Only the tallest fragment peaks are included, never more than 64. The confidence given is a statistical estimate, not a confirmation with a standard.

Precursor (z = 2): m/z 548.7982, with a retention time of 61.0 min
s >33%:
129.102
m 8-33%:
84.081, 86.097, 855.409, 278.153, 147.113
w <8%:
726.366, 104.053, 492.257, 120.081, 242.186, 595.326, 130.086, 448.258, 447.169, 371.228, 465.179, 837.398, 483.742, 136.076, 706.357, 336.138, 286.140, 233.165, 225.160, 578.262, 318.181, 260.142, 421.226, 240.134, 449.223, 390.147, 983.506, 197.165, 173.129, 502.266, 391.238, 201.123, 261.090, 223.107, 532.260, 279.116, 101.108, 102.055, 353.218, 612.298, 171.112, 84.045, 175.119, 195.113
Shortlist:
1. LKEMFGIMK | 0.99
Modifications: none | Precursor mass error: -0.2 ppm | Bond coverage: 8 of 8 | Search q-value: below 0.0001
Peak identities: {"129.102": "y1-H2O", "84.081": "imm K-NH3", "86.097": "imm L/I", "855.409": "y7", "278.153": "y2", "147.113": "y1", "726.366": "y6", "104.053": "imm M", "492.257": "y8^2", "120.081": "imm F", "242.186": "b2", "595.326": "y5", "130.086": "y1-NH3", "448.258": "y4", "371.228": "b3", "465.179": "int(EMFG)", "837.398": "y7-H2O", "483.742": "y8-NH3^2", "706.357": "b6", "336.138": "int(MFG)", "225.160": "b2-NH3", "318.181": "int(FGI)", "260.142": "y2-H2O", "449.223": "int(MFGI)", "983.506": "y8", "502.266": "b4", "391.238": "y3", "261.090": "int(EM)", "279.116": "int(MF)", "101.108": "imm K", "102.055": "imm E", "353.218": "b3-H2O", "171.112": "int(GI)", "84.045": "imm E-H2O"}

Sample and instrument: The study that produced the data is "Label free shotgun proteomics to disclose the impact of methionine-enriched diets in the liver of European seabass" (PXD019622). The sample is from Dicentrarchus labrax. The sample: material: liver; time: 85 days of feeding. Proteolysis was carried out with trypsin. Acquisition was done on Q Exactive.